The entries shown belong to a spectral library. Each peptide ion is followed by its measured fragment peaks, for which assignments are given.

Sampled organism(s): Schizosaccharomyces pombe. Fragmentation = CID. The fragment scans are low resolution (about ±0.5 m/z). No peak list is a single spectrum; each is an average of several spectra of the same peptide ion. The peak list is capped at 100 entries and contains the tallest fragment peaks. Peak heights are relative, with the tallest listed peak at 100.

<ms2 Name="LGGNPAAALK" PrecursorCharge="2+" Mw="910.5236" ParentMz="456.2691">
<moz>143.20 147.10 171.10 172.10 175.20 183.10 223.10 228.10 229.10 246.20 260.20 269.00 282.60 285.70 288.30 297.20 308.10 312.30 314.20 325.10 326.10 331.20 334.10 335.20 339.40 341.10 342.20 343.20 370.80 380.10 390.60 391.20 393.20 396.10 397.50 399.70 402.20 403.40 405.50 410.20 412.50 415.70 417.80 420.40 421.20 422.20 423.40 424.00 425.60 426.00 427.30 428.20 433.90 434.80 438.20 438.80 440.20 441.30 444.00 444.90 447.00 447.90 449.70 473.30 493.20 494.30 510.10 539.10 541.30 552.60 562.70 564.30 565.20 570.30 571.40 574.50 581.20 593.40 598.70 611.10 618.40 634.10 635.30 636.30 652.40 653.20 676.10 684.30 685.40 741.40 742.40 747.50 748.40 749.50 765.40 766.40 798.40 799.40 808.40 809.50</moz>
<h>2 4 9 1 4 2 2 5 4 1 7 1 3 11 1 9 2 1 6 6 1 8 1 2 1 3 31 3 10 1 1 3 1 1 1 2 7 2 2 2 2 1 1 2 2 4 1 3 2 1 3 2 9 3 13 8 2 2 8 2 39 18 7 4 5 1 2 1 3 2 3 9 2 100 18 1 1 4 1 2 1 1 9 2 5 1 1 8 2 42 10 1 7 2 10 3 38 9 2 2</h>
<label>"" "y1+" "b2+" "" "" "" "" "b3+" "" "" "y2+" "" "" "y6++" "" "" "" "" "" "b4-NH3+" "" "y3+" "" "" "" "" "b4+" "" "" "" "" "" "" "" "" "" "y4+" "y4+ isotope" "" "" "" "" "" "" "" "b5-NH3+" "" "" "" "" "" "" "" "" "" "" "" "" "" "" "p-H2O++" "" "" "y5+" "b6-NH3+" "b6-NH3+ isotope" "" "" "" "" "" "b7-NH3+" "b7-NH3+ isotope" "y6+" "y6+ isotope" "" "" "" "" "" "" "" "b8-NH3+" "b8-NH3+ isotope" "b8+" "" "" "y7+" "y7+ isotope" "y8+" "y8+ isotope" "" "b9-NH3+" "b9-NH3+ isotope" "b9+" "b9+ isotope" "y9+" "y9+ isotope" "" ""</label>
</ms2>
Confidence in the match: almost certain, 99%

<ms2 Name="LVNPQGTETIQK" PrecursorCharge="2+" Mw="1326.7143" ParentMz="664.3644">
<moz>213.20 258.20 275.20 282.20 322.20 327.30 328.30 340.30 388.40 434.70 444.00 452.90 489.30 490.60 492.60 501.30 502.00 518.30 532.40 535.20 541.00 549.50 550.40 552.30 558.30 559.00 579.90 592.20 593.30 595.40 598.30 599.30 600.30 604.30 607.90 609.30 610.40 612.80 613.50 615.30 618.60 619.30 624.80 627.20 628.50 629.10 629.70 632.60 633.50 642.40 643.60 645.60 646.50 647.60 649.00 652.20 653.00 654.10 655.50 655.90 692.60 709.50 710.50 711.60 719.50 734.70 758.50 776.40 777.50 791.60 821.50 822.40 832.90 838.40 839.60 887.60 904.50 905.70 918.10 940.50 952.50 969.70 983.50 984.60 1001.50 1002.60 1018.30 1035.50 1036.50 1053.50 1054.40 1098.50 1115.50 1116.60 1164.50 1181.50 1182.60 1225.60 1226.70</moz>
<h>5 1 1 1 1 16 1 2 1 1 5 4 8 2 2 28 2 1 2 2 5 24 4 3 94 18 4 2 2 2 1 4 5 2 3 1 4 3 2 2 6 3 1 1 2 9 2 2 2 1 2 4 10 3 1 2 1 4 22 8 1 1 3 1 4 1 1 15 2 1 2 1 1 1 2 2 3 1 2 1 1 1 4 2 100 29 1 1 3 3 1 1 28 7 2 4 3 6 3</h>
<label>"b2+" "" "" "" "" "b3+" "" "" "" "" "" "y8++" "y4+" "" "" "y9++" "" "" "" "" "" "y10-H2O++" "" "b5+" "y10++" "" "" "" "" "" "" "" "y5-H2O+" "" "y11++" "" "" "" "" "" "" "" "" "" "" "" "" "" "" "" "" "" "" "" "" "" "" "" "p-H2O++" "" "" "" "b7+" "b7+ isotope" "y6+" "" "" "y7+" "y7+ isotope" "" "" "" "" "" "" "" "y8+" "" "" "" "" "" "y9-H2O+" "y9-H2O+ isotope" "y9+" "y9+ isotope" "" "" "b10-NH3+" "b10+" "b10+ isotope" "" "y10+" "y10+ isotope" "" "b11+" "b11+ isotope" "" ""</label>
</ms2>
Confidence in the match: almost certain, 99%

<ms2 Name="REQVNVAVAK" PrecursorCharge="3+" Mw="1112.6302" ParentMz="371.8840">
<moz>126.10 129.00 147.10 175.20 176.20 197.20 207.70 214.20 218.10 234.40 239.20 240.20 241.10 243.20 244.20 255.00 257.10 259.20 262.20 268.10 273.20 274.10 282.10 283.10 284.30 285.20 286.20 291.60 292.70 297.30 299.10 300.00 301.30 305.40 309.40 310.00 311.20 312.30 314.30 317.30 318.60 319.50 320.70 325.00 326.30 327.50 328.20 335.30 336.20 339.40 341.30 343.20 344.00 344.60 347.00 349.50 350.80 353.30 354.30 355.10 356.00 357.00 359.50 360.40 362.30 363.50 364.30 365.10 365.90 376.90 382.10 388.30 389.30 390.60 391.30 399.10 399.90 414.20 415.30 440.10 448.80 453.20 455.00 456.80 475.80 482.20 484.40 487.30 488.40 491.20 507.30 510.20 511.30 513.40 576.30 601.30 602.50 627.40 628.30 726.50</moz>
<h>1 6 7 13 2 2 1 3 3 1 3 1 3 6 4 1 7 9 9 1 1 1 3 3 7 2 2 2 1 2 2 2 7 2 2 1 2 1 11 17 22 4 1 2 3 3 2 4 4 1 3 1 2 2 2 7 5 19 22 100 25 5 5 2 17 40 4 3 5 4 4 30 2 15 2 8 1 22 2 6 2 2 2 1 2 9 2 18 4 1 2 2 3 8 2 21 2 12 1 1</h>
<label>"" "" "y1+" "" "" "" "" "" "y2+" "" "" "" "" "" "" "" "" "" "" "" "" "" "" "" "" "" "" "" "" "" "" "" "y6++" "" "" "" "" "" "b5++" "y3+" "" "" "" "" "" "" "" "" "" "" "" "" "" "" "" "" "y7++" "" "" "b6-H2O++ or b6-NH3++" "" "" "" "" "" "b6++" "" "" "" "" "" "y4+" "y4+ isotope" "" "" "" "" "b3+" "b3+ isotope" "" "" "" "" "" "" "" "" "y5+" "y5+ isotope" "" "" "" "" "b4+" "" "y6+" "" "b5+" "b5+ isotope" ""</label>
</ms2>
Confidence in the match: almost certain, 99%

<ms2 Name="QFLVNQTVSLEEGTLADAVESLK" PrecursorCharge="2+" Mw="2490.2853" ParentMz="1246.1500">
<moz>458.20 471.30 476.40 575.40 646.40 670.40 696.40 712.40 713.40 761.50 762.50 779.40 796.40 797.40 814.40 832.50 833.60 867.60 878.50 895.40 896.50 912.60 913.50 914.50 930.40 931.70 945.60 946.60 981.70 982.40 999.60 1000.30 1002.50 1046.50 1047.60 1077.60 1085.40 1086.60 1094.70 1095.50 1096.40 1103.60 1104.60 1109.00 1112.60 1113.60 1114.90 1130.60 1214.60 1215.60 1219.80 1221.40 1224.60 1228.60 1229.10 1232.60 1233.60 1343.60 1344.60 1361.60 1362.70 1370.70 1371.60 1388.60 1474.70 1475.80 1511.80 1528.80 1529.80 1543.80 1544.80 1546.60 1561.70 1562.70 1624.60 1625.80 1641.60 1642.80 1660.10 1660.70 1661.90 1695.70 1712.80 1713.80 1714.70 1730.80 1731.90 1761.90 1762.90 1827.90 1828.80 1845.70 1846.80 1873.00 1889.70 1890.60 1997.90 1999.80</moz>
<h>4 3 7 5 14 4 4 4 11 16 5 4 15 6 8 23 6 3 4 37 12 11 16 5 9 3 17 6 5 5 4 5 5 9 3 3 4 4 6 10 6 37 11 4 6 6 4 5 13 7 8 4 4 39 25 29 9 12 5 53 18 6 5 6 17 9 4 5 5 8 6 5 100 50 9 6 6 5 7 17 9 3 4 6 4 5 3 16 9 5 6 4 5 3 5 4 6 4</h>
<label>"y4-H2O+" "b4-NH3+" "y4+" "y5+" "y6+" "" "" "b6-H2O+" "b6-NH3+" "y7+" "y7+ isotope" "" "" "" "b7-NH3+ or y8-H2O+" "y8+" "y8+ isotope" "" "" "" "" "b8-H2O+" "b8-NH3+" "b8-NH3+ isotope" "b8+" "" "y9+" "y9+ isotope" "" "" "b9-H2O+" "" "y19++" "y10+" "y10+ isotope" "" "" "" "" "" "" "y11+" "y11+ isotope" "" "b10-H2O+" "" "" "b10+" "y12-H2O+" "" "" "" "" "" "" "y12+" "y12+ isotope" "y13-H2O+" "" "y13+" "y13+ isotope" "b12-H2O+" "" "b12+" "y14+" "y14+ isotope" "" "b14-H2O+" "" "y15-H2O+" "" "b14+" "y15+" "y15+ isotope" "" "" "" "" "" "y16+" "" "" "b16-H2O+" "b16-NH3+" "b16-NH3+ isotope" "b16+" "b16+ isotope" "y17+" "y17+ isotope" "b17-H2O+" "" "" "" "y18-NH3+" "" "" "b19-H2O+" ""</label>
</ms2>
Confidence in the match: almost certain, 99%

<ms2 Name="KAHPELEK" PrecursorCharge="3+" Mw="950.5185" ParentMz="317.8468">
<moz>110.10 129.10 130.10 138.10 147.10 175.20 255.20 272.40 273.60 282.20 285.80 290.20 291.50 294.80 299.30 300.30 301.00 302.80 306.20 308.30 309.30 311.20 312.20 320.20 330.30 337.20 338.30 380.80 389.20 394.80 403.40 404.30 412.40 469.20 475.40 487.30 615.30</moz>
<h>5 4 3 2 6 1 1 1 3 2 2 1 1 4 8 8 2 3 3 100 4 2 57 5 2 7 1 2 3 10 8 2 6 2 1 1 1</h>
<label>"H immonium" "y1-H2O+" "" "" "y1+" "" "" "" "" "b5++" "" "" "" "" "" "" "" "" "" "y5++" "" "" "p-H2O+++" "b3-NH3+" "" "b3+" "" "" "y3+" "" "" "" "y7++" "" "" "" ""</label>
</ms2>
Confidence in the match: almost certain, 99%

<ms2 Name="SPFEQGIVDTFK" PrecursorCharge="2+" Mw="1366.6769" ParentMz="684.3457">
<moz>217.10 277.20 314.20 332.30 341.10 374.30 395.30 429.20 443.30 445.40 461.20 462.30 492.20 510.30 511.50 533.90 571.30 572.40 574.60 583.30 584.50 589.30 590.10 592.30 593.20 599.00 607.30 609.30 610.30 611.40 612.50 620.40 621.30 626.90 628.20 629.20 631.50 632.60 633.10 641.00 641.70 644.20 646.60 648.40 649.10 653.10 654.00 657.20 658.00 659.20 661.30 662.80 663.40 665.60 666.40 667.50 668.80 669.90 670.60 672.50 673.40 674.60 675.50 722.40 725.70 730.90 731.60 741.40 742.50 755.30 756.30 759.40 779.40 780.50 783.30 786.70 795.50 797.10 813.50 834.70 838.70 840.40 841.60 858.30 859.40 868.60 869.40 871.80 889.70 890.40 891.60 907.50 908.60 933.40 973.40 1018.50 1036.50 1037.60 1183.50 1184.60</moz>
<h>3 3 5 4 7 3 10 12 4 4 8 3 4 17 3 5 5 3 3 4 7 8 3 9 4 3 3 23 4 4 4 14 3 3 3 3 100 8 4 13 5 6 3 11 17 8 4 12 9 4 6 8 5 8 12 3 3 6 7 14 5 20 25 7 3 3 3 4 4 6 4 7 40 9 3 4 3 3 3 3 10 4 4 7 3 4 4 3 7 19 5 14 5 4 7 3 16 5 10 4</h>
<label>"" "" "b3-H2O+" "" "" "" "y3+" "" "" "" "b4+" "" "y4-H2O+" "y4+" "" "" "b5-H2O+" "" "" "" "" "b5+" "" "y5-NH3+ or y10++" "" "" "" "y5+" "y5+ isotope" "" "" "" "" "" "b6-H2O+" "" "" "" "" "y11++" "" "" "" "" "" "" "" "" "" "" "" "" "" "" "" "" "" "" "" "" "" "" "p-H2O++" "y6+" "" "" "" "b7-H2O+" "" "" "" "b7+" "y7+" "y7+ isotope" "" "" "" "" "" "" "" "b8-H2O+" "" "" "" "" "" "" "" "y8-NH3+" "y8-NH3+ isotope" "y8+" "y8+ isotope" "" "b9+" "y9-H2O+" "y9+" "y9+ isotope" "y10+" "y10+ isotope"</label>
</ms2>
Confidence in the match: almost certain, 99%